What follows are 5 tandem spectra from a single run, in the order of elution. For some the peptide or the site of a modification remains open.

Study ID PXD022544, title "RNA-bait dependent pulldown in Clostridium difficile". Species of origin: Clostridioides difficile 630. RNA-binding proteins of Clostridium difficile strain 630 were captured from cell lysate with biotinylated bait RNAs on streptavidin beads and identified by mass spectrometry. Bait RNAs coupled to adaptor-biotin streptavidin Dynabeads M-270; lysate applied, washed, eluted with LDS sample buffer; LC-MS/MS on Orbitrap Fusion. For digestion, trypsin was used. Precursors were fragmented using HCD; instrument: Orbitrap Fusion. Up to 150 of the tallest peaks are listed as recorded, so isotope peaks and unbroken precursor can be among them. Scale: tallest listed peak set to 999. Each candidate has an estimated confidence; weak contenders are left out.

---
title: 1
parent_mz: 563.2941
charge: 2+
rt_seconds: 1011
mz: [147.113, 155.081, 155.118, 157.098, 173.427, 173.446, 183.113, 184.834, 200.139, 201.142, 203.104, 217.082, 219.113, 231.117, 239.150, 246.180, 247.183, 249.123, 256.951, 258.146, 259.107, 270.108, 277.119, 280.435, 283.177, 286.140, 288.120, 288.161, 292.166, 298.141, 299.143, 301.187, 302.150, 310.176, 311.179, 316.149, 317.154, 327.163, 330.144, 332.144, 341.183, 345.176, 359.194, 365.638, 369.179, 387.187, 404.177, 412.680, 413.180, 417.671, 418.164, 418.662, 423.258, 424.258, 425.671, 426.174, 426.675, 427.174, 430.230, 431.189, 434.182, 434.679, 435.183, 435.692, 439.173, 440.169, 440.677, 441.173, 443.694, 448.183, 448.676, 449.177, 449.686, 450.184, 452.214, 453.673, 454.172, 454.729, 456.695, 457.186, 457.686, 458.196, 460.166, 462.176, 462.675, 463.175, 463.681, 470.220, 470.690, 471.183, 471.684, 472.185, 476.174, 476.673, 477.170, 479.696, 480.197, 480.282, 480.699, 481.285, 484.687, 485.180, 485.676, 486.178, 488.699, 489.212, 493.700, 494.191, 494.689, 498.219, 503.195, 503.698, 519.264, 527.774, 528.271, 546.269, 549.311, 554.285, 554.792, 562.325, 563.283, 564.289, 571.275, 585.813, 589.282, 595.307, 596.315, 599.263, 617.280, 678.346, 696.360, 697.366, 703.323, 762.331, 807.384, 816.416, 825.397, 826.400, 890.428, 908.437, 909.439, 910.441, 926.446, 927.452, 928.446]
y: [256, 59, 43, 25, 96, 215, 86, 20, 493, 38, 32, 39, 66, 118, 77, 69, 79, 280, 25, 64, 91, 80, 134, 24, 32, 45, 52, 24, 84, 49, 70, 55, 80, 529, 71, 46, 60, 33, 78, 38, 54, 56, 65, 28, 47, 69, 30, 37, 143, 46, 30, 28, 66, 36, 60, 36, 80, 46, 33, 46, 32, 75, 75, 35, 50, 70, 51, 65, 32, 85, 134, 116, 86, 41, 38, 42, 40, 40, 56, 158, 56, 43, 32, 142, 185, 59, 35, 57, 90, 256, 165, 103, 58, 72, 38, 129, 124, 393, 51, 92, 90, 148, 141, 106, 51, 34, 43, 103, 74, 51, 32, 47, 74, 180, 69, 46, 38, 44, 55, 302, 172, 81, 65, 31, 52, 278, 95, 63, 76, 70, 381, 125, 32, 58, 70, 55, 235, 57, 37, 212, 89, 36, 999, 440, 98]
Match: AKTETN(+0.98)GIYK (99%)
Cleavages seen: 9 of 9
From protein: Cell wall binding protein cwp2 (cwp2, Q183M5)
Fragment annotation: y1 at 147.11; y2 at 310.18; y3 at 423.26; y4 at 480.28; y5 at 595.31; y6 at 696.36; y7 at 825.40; y8 at 926.45; y9²⁺ at 527.77; b2 at 200.14; b3 at 301.19; b4 at 430.23; b7 at 703.32; b8 at 816.42; y2-H2O at 292.17; y6-H2O at 678.35; y7-H2O at 807.38; y8-H2O at 908.44; y9-NH3²⁺ at 519.26; b2-NH3 at 183.11; b3-H2O at 283.18; p-H2O²⁺ at 554.29; int TN(+0.98) at 217.08; int N(+0.98)GI at 286.14; int TET at 332.14; int KTE-H2O at 341.18; int KTE at 359.19; int TN(+0.98)GI at 387.19; b2 iso1 at 201.14; y2 iso1 at 311.18; y3 iso1 at 424.26; y4 iso1 at 481.29; y9²⁺ iso1 at 528.27; p-H2O²⁺ iso1 at 554.79; y5 iso1 at 596.32; y6 iso1 at 697.37; y7 iso1 at 826.40; y8-H2O iso1 at 909.44; y8-H2O iso2 at 910.44; y8 iso1 at 927.45

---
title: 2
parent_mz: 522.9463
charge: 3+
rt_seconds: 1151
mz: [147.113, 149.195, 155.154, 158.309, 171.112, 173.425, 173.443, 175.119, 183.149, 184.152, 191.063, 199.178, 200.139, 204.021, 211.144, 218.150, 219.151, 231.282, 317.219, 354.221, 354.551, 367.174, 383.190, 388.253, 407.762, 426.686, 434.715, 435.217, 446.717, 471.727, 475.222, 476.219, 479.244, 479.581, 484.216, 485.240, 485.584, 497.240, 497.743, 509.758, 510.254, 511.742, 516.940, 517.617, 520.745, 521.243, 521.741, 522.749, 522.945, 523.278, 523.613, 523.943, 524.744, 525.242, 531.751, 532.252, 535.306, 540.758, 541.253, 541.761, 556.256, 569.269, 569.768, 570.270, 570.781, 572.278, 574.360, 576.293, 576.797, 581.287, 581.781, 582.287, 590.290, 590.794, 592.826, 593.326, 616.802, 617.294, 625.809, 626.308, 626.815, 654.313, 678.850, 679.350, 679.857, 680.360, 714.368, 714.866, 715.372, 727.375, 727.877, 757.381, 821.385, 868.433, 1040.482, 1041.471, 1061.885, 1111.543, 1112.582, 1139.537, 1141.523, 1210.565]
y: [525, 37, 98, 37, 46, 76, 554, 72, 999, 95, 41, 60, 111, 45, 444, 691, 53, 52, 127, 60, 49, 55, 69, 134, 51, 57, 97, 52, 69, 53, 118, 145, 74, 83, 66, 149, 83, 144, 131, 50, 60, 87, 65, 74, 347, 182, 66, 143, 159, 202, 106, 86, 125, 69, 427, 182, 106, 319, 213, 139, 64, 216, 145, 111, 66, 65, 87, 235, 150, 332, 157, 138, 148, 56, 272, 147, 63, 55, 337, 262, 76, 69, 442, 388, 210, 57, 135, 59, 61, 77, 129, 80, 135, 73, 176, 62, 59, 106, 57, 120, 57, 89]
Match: (+26.02)-LAGDDRHTTSVAVAK (80%); else none of these (20%)
Fragment annotation: y1 at 147.11; y2 at 218.15; y3 at 317.22; y4 at 388.25; y6 at 574.36; y10²⁺ at 535.31; y11²⁺ at 592.83; y13²⁺ at 678.85; y14²⁺ at 714.37; b2 at 211.14; b4 at 383.19; b6 at 654.31; b8²⁺ at 446.72; b9²⁺ at 497.24; b10²⁺ at 540.76; b11²⁺ at 590.29; b12²⁺ at 625.81; y2-H2O at 200.14; b10-H2O²⁺ at 531.75; b11-H2O²⁺ at 581.29; b11-NH3²⁺ at 581.78; b12-H2O²⁺ at 616.80; b12-NH3²⁺ at 617.29; a2 at 183.15; p-H2O³⁺ at 516.94; p³⁺ at 522.95; int VA at 171.11; a2 iso1 at 184.15; y2 iso1 at 219.15; b9²⁺ iso1 at 497.74; p³⁺ iso1 at 523.28; p³⁺ iso2 at 523.61; p³⁺ iso3 at 523.94; b10-H2O²⁺ iso1 at 532.25; b11-NH3²⁺ iso1 at 582.29; b11²⁺ iso1 at 590.79; y11²⁺ iso1 at 593.33; b12²⁺ iso1 at 626.31; b12²⁺ iso2 at 626.82; y13²⁺ iso1 at 679.35; y13²⁺ iso2 at 679.86; y13²⁺ iso3 at 680.36; y14²⁺ iso1 at 714.87; y14²⁺ iso2 at 715.37

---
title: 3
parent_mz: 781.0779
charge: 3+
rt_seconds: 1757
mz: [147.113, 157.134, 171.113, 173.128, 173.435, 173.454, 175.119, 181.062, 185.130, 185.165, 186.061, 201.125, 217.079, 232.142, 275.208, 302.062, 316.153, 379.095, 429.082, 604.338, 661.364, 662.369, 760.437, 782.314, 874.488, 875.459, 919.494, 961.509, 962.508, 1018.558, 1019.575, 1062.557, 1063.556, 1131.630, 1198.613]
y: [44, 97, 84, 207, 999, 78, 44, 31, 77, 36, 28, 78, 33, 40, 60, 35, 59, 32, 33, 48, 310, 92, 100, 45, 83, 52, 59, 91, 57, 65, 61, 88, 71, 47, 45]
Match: TVDFKNTIVIM(+15.99)TSNVGASTIGR at M+1 (98%)
Cleavages seen: 14 of 21
From protein: Class III stress response-related ATPase, AAA+ superfamily (clpC, Q18CA9)
Fragment annotation: y1 at 175.12; y2 at 232.14; y6 at 604.34; y7 at 661.36; y8 at 760.44; y9 at 874.49; y10 at 961.51; y11 at 1062.56; y17²⁺ at 875.46; b2 at 201.13; b3 at 316.15; b8 at 919.49; b9 at 1018.56; b10 at 1131.63; a2 at 173.13; int IG at 171.11; y7 iso1 at 662.37; y10 iso1 at 962.51; y11 iso1 at 1063.56

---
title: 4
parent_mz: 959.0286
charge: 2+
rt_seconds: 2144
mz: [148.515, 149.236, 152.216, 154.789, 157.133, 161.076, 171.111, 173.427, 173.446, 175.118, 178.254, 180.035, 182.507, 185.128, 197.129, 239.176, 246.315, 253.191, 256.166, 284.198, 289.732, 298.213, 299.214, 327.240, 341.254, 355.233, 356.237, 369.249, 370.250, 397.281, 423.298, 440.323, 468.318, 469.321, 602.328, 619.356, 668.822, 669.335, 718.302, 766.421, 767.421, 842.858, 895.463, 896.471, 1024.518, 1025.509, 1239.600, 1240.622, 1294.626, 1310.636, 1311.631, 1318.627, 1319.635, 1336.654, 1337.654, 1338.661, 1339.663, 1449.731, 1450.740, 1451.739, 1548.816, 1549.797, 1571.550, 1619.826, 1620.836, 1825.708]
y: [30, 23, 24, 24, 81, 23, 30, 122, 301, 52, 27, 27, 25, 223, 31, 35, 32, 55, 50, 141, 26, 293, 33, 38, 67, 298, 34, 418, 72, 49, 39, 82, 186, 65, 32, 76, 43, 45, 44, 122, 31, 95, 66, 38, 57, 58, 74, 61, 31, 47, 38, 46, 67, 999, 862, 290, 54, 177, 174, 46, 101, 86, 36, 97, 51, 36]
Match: ALLAVIPSQEEFPYAIR (75%); else none of these (25%)
Fragment annotation: y1 at 175.12; y5 at 619.36; y6 at 766.42; y7 at 895.46; y8 at 1024.52; y10 at 1239.60; y11 at 1336.65; y11²⁺ at 668.82; y12 at 1449.73; y13 at 1548.82; y14 at 1619.83; b2 at 185.13; b3 at 298.21; b4 at 369.25; b5 at 468.32; y5-NH3 at 602.33; y11-H2O at 1318.63; y11-NH3 at 1319.64; a2 at 157.13; a4 at 341.25; a5 at 440.32; int AV at 171.11; int LAV at 284.20; int LLAV at 397.28; int PSQEEF at 718.30; b3 iso1 at 299.21; b4 iso1 at 370.25; b5 iso1 at 469.32; y6 iso1 at 767.42; y7 iso1 at 896.47; y11 iso1 at 1337.65; y11 iso2 at 1338.66; y11 iso3 at 1339.66; y12 iso1 at 1450.74; y12 iso2 at 1451.74; y14 iso1 at 1620.84

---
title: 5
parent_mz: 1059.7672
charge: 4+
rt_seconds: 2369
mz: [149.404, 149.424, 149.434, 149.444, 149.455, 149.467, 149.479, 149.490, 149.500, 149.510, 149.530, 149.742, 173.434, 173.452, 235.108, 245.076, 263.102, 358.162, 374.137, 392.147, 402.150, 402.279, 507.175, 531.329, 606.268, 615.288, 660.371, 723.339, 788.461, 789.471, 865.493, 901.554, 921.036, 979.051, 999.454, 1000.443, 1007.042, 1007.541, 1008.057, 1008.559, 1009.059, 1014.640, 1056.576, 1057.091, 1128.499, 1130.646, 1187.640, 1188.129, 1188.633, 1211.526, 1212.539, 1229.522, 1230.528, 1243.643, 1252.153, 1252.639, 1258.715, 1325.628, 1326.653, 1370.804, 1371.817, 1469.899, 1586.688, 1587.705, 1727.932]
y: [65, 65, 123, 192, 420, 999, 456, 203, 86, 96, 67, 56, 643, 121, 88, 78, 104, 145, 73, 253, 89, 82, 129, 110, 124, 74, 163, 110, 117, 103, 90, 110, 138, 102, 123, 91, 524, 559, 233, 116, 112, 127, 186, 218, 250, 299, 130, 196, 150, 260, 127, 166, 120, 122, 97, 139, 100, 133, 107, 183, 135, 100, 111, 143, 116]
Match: (+42.01)-EETLAHFEETLEDFEDFVGDIEEVLQDIIKEEVRK (85%); else none of these (15%)
Cleavages seen: 20 of 34
From protein: Polyribonucleotide nucleotidyltransferase (pnp, Q18BI4)
Fragment annotation: y3 at 402.28; y4 at 531.33; y5 at 660.37; y6 at 788.46; y7 at 901.55; y8 at 1014.64; y11 at 1370.80; y12 at 1469.90; y14 at 1727.93; y15²⁺ at 921.04; y17²⁺ at 1007.04; y18²⁺ at 1056.58; y20²⁺ at 1187.64; y21²⁺ at 1252.15; b3 at 402.15; b6 at 723.34; b8 at 999.45; b9 at 1128.50; b10 at 1229.52; b13 at 1586.69; y21-NH3²⁺ at 1243.64; b10-H2O at 1211.53; b10-H2O²⁺ at 606.27; int LED at 358.16; int EDF-H2O at 374.14; int EDF at 392.15; int DFED at 507.18; y6 iso1 at 789.47; y17²⁺ iso1 at 1007.54; b10-H2O iso1 at 1212.54; b10 iso1 at 1230.53; y11 iso1 at 1371.82; b13 iso1 at 1587.71